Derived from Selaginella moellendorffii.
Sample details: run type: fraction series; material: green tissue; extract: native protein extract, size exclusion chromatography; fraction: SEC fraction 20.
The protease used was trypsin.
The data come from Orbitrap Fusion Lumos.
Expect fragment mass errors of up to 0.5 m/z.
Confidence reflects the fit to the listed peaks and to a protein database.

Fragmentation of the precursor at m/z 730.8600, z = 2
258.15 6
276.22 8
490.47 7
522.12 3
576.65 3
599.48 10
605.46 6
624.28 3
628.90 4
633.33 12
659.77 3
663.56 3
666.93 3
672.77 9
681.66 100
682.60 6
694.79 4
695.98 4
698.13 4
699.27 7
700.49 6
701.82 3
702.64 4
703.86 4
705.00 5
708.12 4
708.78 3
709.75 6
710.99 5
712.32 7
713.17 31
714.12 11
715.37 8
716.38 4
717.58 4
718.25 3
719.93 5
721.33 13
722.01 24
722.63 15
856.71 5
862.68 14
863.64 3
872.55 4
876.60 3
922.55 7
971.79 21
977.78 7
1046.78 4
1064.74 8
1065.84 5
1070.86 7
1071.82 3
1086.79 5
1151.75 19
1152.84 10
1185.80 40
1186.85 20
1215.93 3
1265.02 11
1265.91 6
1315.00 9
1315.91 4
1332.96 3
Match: VPLSSDKEDVDEK
Match probability: 99%
Modifications: none
Theoretical neutral mass: 1459.7042 Da
Error: +0.8 ppm
Explained intensity: 64%
Source protein: Sucrose synthase (SUS, D8S781)
Precursor neutral mass: 1459.705 Da
Order taken from the database: K7-E8
Explained peaks: 276.22: y2 | 490.47: y4 | 605.46: y5 | 862.68: y7 | 977.78: y8 | 1064.74: y9 | 1151.75: y10 | 576.65: y10++ | 1265.02: y11 | 681.66: y12++ | 599.48: b6 | 856.71: b8 | 971.79: b9 | 1070.86: b10 | 1185.80: b11 | 1315.00: b12 | 717.58: y6-NH3 | 1046.78: y9-H2O | 672.77: y12-H2O++ | 709.75: b7-H2O | 722.01: precursor-H2O++ | 863.64: y7 isotope | 1065.84: y9 isotope | 1071.82: b10 isotope | 1152.84: y10 isotope | 1186.85: b11 isotope | 1265.91: y11 isotope | 1315.91: b12 isotope